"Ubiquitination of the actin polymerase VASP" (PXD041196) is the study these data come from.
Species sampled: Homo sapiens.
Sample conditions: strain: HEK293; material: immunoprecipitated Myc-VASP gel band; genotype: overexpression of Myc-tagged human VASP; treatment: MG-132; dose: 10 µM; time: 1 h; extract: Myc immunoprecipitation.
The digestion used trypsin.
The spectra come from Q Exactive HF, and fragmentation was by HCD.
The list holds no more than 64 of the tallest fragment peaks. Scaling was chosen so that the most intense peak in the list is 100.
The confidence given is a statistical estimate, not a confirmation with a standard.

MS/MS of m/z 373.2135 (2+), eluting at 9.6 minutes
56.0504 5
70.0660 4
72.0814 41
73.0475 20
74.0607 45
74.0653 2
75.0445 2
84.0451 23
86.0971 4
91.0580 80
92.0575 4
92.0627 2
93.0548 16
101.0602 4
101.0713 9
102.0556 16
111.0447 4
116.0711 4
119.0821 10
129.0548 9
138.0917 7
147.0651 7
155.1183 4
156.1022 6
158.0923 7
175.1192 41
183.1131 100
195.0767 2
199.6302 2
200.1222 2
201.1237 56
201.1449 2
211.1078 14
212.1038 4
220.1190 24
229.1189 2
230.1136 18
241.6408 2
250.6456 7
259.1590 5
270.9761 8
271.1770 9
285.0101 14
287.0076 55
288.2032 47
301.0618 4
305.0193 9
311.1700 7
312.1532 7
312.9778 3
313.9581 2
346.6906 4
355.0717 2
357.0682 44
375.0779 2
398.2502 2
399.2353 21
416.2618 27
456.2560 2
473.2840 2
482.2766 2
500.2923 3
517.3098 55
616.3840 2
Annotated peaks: y1 = 175.12; y2 = 288.20; y4 = 416.26; y5 = 517.31; y5 2+ = 259.16; b2 = 229.12; y1-NH3 = 158.09; y2-NH3 = 271.18; y4-H2O = 398.25; y4-NH3 = 399.24; y4-NH3 2+ = 200.12; y5-NH3 2+ = 250.65; b2-H2O = 211.11; b3-H2O = 312.15; a2 = 201.12; TGA-H2O internal = 212.10; TGA internal = 230.11; imm(T) = 74.06; imm(L/I) = 86.10
Best candidate: DLTGALR
How sure: 0.55